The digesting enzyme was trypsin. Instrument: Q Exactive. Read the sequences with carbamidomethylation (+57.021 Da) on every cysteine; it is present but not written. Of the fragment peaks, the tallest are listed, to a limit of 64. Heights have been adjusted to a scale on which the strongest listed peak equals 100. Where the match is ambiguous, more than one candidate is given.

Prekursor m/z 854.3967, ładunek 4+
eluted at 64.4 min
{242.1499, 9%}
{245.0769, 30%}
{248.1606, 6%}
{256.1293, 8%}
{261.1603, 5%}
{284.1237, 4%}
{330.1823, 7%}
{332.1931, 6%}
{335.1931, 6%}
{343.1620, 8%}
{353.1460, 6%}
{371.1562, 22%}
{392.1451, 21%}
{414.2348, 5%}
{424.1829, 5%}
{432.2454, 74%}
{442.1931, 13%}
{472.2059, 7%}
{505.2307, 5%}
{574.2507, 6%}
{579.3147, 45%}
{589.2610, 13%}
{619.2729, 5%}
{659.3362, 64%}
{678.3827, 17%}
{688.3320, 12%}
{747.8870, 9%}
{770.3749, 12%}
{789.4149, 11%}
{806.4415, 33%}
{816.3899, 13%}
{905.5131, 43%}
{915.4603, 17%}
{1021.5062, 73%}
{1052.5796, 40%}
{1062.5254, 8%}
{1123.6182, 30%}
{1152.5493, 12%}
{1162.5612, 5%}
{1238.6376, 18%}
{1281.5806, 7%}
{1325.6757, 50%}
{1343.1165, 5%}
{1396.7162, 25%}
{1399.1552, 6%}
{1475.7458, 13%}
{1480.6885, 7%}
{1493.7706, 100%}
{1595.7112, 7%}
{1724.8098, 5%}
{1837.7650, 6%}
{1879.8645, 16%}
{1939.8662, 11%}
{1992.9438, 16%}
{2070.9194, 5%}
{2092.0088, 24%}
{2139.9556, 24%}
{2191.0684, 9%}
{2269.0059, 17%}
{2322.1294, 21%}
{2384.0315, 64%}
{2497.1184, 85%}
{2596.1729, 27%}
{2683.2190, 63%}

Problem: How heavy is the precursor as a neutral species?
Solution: Using (m/z − 1.00728) × 4, the mass is 3413.558 Da.

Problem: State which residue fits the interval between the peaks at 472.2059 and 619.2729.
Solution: Observed 147.0670, residue mass 147.0684, matched to phenylalanine (F).

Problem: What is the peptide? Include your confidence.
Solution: NIDEFLSVIDEAESEKDAQEMPHQPTENAK
Probability: 99%

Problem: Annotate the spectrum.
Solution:
y22	2497.1184
y9	1021.5062
y21	2384.0315
y6	659.3362
y24	2683.2190
y23	2596.1729
y19	2139.9556
int(DEF)	392.1451
y20	2269.0059
int(PTEN)	442.1931
y10	1152.5493
y7-NH3	770.3749
y17	1939.8662
b3	343.1620
y11	1281.5806
y14	1595.7112
b4	472.2059
y13	1480.6885
y3	332.1931
b5	619.2729
int(IDEF)	505.2307
Likely co-fragmented peptide: DVPASDAFVQVFPSTK/2 at m/z 854.43, with y2 248.1606, y3 335.1931, y4 432.2454, y5 579.3147, y6 678.3827, y7 806.4415, y8 905.5131, y9 1052.5796, y10 1123.6182, y11 1238.6376, y12 1325.6757, y13 1396.7162, y14 1493.7706